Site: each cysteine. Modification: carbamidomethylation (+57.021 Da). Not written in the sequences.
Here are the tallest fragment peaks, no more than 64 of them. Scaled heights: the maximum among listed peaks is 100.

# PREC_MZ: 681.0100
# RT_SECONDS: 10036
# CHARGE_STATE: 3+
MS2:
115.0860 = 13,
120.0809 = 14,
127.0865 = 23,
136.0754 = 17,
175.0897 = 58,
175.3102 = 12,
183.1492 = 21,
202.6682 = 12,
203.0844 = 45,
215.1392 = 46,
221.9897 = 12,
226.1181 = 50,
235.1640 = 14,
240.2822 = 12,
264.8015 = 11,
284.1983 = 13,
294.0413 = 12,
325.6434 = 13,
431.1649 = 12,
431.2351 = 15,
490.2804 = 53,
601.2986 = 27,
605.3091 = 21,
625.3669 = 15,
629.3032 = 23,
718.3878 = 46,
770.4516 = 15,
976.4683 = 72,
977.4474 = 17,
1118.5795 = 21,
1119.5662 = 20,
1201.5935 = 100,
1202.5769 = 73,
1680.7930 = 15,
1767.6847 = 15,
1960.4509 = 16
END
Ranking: {"AMAGLGQPLPQEELDAMIR as its M+1 isotope": "fairly high, 85%", "something else": "very low, 15%"}
Mods: none
Monoisotopic mass: 2039.0180 Da
Species: Homo sapiens
Measured neutral mass: 2040.008 Da (M+1 peak)
Fragment annotation: 490.2804 = y4, 605.3091 = y5 +D, 718.3878 = y6 +L, 976.4683 = y8 +EE, 1201.5935 = y10 +PQ, 601.2986 = y10 2+, 203.0844 = b2 +AM, 629.3032 = b7, 175.0897 = a2, 226.1181 = int QP

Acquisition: The sample was taken from Homo sapiens. Protease: trypsin. The technique used to fragment the peptides was HCD.